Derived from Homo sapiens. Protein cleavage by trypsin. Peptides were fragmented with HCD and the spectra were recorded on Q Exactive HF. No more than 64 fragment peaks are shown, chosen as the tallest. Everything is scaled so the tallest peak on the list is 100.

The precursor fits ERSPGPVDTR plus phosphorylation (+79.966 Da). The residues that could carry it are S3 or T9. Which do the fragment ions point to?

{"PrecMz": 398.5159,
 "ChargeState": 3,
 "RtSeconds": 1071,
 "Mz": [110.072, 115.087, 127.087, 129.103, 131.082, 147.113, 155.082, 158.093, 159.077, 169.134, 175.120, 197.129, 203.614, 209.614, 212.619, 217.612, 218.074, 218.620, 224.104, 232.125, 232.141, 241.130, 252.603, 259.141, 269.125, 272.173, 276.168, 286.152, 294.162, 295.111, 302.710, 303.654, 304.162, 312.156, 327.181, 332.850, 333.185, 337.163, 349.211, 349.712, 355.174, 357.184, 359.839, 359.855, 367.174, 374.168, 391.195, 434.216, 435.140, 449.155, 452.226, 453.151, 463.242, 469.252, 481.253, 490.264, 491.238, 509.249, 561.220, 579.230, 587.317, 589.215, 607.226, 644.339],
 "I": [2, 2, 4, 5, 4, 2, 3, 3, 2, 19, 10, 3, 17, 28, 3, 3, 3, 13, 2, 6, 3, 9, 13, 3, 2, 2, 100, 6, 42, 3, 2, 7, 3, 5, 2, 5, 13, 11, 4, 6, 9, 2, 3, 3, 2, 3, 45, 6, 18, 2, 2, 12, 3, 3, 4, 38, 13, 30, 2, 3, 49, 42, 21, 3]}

The ions y2 at 276.168, y3 at 391.195 and y5 at 587.317 fit S3 and not T9. The modification resides on S3; written in full, ERS(ph)PGPVDTR.

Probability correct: 99%
Annotation: [(276.168, "y2"), (587.317, "y5"), (391.195, "y3"), (294.162, "y5++"), (589.215, "b5-H2O"), (490.264, "y4"), (509.249, "b5-H3PO4"), (607.226, "b5"), (169.134, "internal-PV-CO"), (435.140, "b3-H2O"), (453.151, "b3"), (175.120, "y1"), (355.174, "b3-H3PO4"), (303.654, "b6-H3PO4++"), (286.152, "b2"), (312.156, "internal-PVD"), (127.087, "internal-PG-CO"), (644.339, "y6"), (218.074, "b3-H2O++"), (295.111, "b5-H2O++"), (374.168, "y3-NH3"), (158.093, "y1-NH3"), (259.141, "y2-NH3"), (197.129, "internal-PV"), (579.230, "a5"), (155.082, "internal-PG"), (269.125, "b2-NH3"), (452.226, "b4-H3PO4")]